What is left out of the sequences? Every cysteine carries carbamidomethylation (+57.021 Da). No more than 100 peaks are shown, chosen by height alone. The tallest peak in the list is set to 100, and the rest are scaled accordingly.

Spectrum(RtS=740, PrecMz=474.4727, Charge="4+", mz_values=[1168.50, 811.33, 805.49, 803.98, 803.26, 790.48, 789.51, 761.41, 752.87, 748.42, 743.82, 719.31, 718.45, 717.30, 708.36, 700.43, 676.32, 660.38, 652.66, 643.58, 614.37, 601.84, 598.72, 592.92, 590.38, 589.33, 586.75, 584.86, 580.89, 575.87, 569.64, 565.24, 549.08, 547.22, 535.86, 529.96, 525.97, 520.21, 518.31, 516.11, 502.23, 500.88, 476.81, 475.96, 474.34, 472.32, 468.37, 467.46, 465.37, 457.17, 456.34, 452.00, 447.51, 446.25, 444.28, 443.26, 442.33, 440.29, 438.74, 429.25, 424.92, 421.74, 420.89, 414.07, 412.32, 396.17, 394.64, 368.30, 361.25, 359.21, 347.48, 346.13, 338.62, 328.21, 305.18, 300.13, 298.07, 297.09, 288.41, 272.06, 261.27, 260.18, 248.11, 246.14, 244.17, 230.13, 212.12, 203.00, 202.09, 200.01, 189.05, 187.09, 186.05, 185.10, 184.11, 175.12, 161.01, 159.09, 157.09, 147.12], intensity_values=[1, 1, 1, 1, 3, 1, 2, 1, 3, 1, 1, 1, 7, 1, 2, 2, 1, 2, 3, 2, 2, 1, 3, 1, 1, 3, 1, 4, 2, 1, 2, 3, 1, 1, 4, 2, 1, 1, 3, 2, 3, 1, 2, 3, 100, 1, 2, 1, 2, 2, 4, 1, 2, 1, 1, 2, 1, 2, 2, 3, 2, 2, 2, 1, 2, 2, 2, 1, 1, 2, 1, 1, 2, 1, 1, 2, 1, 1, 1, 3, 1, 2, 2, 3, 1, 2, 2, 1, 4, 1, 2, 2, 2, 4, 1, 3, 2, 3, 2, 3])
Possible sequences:
- TSTTAEK[+8.0142]TDEEEK[+8.0142]EDR[+10.0083], probability 99%
Calculated monoisotopic mass: 1893.8650 Da
Precursor mass error: -1.7 ppm
Source protein: ATP-dependent RNA helicase DDX19A (DDX19A, Q9NUU7)
Neutral mass: 1893.862 Da
Order not shown by the fragments: T8-D9
Explained peaks:
161.01 a2
185.10 y1
189.05 b2
272.06 b3-H2O
300.13 y2
429.25 y3
472.32 b9²⁺
502.23 y12³⁺
565.24 y4
569.64 y14³⁺
584.86 y9²⁺
598.72 y15³⁺
652.66 y10²⁺
676.32 y5-H2O
717.30 y11²⁺
752.87 y12²⁺
789.51 b14-H2O²⁺
803.26 y13²⁺
1168.50 y9

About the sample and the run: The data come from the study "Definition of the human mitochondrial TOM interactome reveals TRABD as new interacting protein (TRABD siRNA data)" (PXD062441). Organism(s): Homo sapiens. Sample conditions: strain: HEK293 Flp-In T-REx; material: whole cell lysate; medium: SILAC DMEM high glucose with 10% dialyzed FBS; time: 72 h after siRNA transfection; silac mix: TRABD siRNA versus non-targeting siRNA. Enzymatic digestion was performed using trypsin. Acquired on Orbitrap Ascend with HCD. Fragment masses are of low resolution, good to about 0.5 m/z.